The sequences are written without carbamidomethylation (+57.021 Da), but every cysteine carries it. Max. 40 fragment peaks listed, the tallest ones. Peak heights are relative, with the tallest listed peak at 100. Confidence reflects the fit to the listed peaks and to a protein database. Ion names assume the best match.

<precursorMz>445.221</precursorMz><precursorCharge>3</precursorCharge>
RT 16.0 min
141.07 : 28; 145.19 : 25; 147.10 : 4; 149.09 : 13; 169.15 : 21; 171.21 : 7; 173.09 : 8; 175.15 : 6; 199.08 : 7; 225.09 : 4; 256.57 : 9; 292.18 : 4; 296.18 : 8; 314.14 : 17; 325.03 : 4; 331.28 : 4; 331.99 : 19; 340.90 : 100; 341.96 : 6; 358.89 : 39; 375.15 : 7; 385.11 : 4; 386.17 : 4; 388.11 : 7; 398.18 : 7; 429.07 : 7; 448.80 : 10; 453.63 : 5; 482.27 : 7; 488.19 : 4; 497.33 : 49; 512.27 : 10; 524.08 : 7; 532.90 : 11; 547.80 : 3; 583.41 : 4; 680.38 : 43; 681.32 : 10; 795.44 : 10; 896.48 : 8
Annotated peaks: 340.90 [y6^2], 497.33 [y9^2], 680.38 [y6], 145.19 [a2], 331.99 [y9^3 or y6-H2O^2], 532.90 [y10^2], 795.44 [y7], 512.27 [y4], 448.80 [y8^2], 681.32 [y6 M+1], 256.57 [y4^2], 896.48 [y8], 173.09 [b2], 398.18 [y7^2], 375.15 [y3], 388.11 [y11^3], 175.15 [y1], 583.41 [y5], 292.18 [y5^2]
ID: TAPAPTDPAHAER, 99%
Molecular formula: C56H88N18O20 | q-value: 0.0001

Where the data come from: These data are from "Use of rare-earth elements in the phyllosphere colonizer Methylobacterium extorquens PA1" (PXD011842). Origin (species): Methylorubrum extorquens PA1. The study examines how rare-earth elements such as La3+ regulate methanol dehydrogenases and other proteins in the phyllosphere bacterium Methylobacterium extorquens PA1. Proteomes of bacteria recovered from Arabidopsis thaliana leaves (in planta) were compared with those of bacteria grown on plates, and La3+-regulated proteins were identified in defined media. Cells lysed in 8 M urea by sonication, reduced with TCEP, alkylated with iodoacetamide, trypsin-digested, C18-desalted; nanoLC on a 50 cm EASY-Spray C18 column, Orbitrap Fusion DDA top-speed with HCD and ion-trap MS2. Experimental condition: strain: PA1; material: bacterial cells. Protease: trypsin. The spectra come from Orbitrap Fusion, and fragmentation was by HCD. The fragment scans are low resolution (about ±0.5 m/z).